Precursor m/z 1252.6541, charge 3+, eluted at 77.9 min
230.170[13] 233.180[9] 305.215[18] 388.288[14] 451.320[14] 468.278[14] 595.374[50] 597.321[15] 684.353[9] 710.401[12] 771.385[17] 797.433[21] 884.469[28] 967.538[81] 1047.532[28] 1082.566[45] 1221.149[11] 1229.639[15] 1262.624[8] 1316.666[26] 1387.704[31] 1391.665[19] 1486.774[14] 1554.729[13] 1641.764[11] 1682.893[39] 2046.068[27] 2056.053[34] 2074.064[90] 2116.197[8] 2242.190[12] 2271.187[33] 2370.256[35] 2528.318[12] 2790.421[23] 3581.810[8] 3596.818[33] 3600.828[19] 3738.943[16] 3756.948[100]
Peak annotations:
* 451.320 = y1 +K(tmtpro)
* 595.374 = y3 +GS
* 710.401 = y4 +D
* 797.433 = y5 +S
* 967.538 = y7 +GL
* 1082.566 = y8 +N(deam)
* 1229.639 = y9 +F
* 1316.666 = y10 +S
* 1387.704 = y11 +A
* 1486.774 = y12 +V
* 1682.893 = y14 +PV
* 468.278 = b1 +(tmtpro)-Y
* 597.321 = b2 +E
* 684.353 = b3 +S
* 771.385 = b4 +S
* 884.469 = b5 +L
* 1047.532 = b6 +Y
* 1262.624 = b8 +SQ
* 1391.665 = b9 +E
* 1554.729 = b10 +Y
* 1641.764 = b11 +S
* 2074.064 = b12 +K(tmtpro)
* 2056.053 = b12-H2O
* 2046.068 = a12
* 305.215 = whole tag
Proposed peptide: (tmtpro)-YESSLYSQEYSK(tmtpro)PVVASFN(deam)GLSDGSK(tmtpro) - 0.99
Mods: a TMTpro tag on the N-terminus, a TMTpro tag on K12, deamidation on N19 and a TMTpro tag on K26; Molecular formula: C150[13C]21H262N32[15N]6O55; Monoisotopic mass: 3754.9399 Da; Precursor error: +0.1 ppm; Share of listed intensity explained: 66%; Backbone bonds with an ion: 21 of 25; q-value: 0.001; Protein: Microtubule-associated protein 1B (Map1b, P15205); Protein positions: 1159-1184; Taxon: Rattus norvegicus; Residues whose order the peaks leave open: S7-Q8, P13-V14, G20-L21, G24-S25

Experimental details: Source species: Rattus norvegicus. Sample conditions: material: hippocampus; time: aged (70 weeks old at start); tmt mix: ethanol gavage and water gavage rats; fraction: 2. The digesting enzyme was trypsin. These spectra were measured on Q Exactive HF.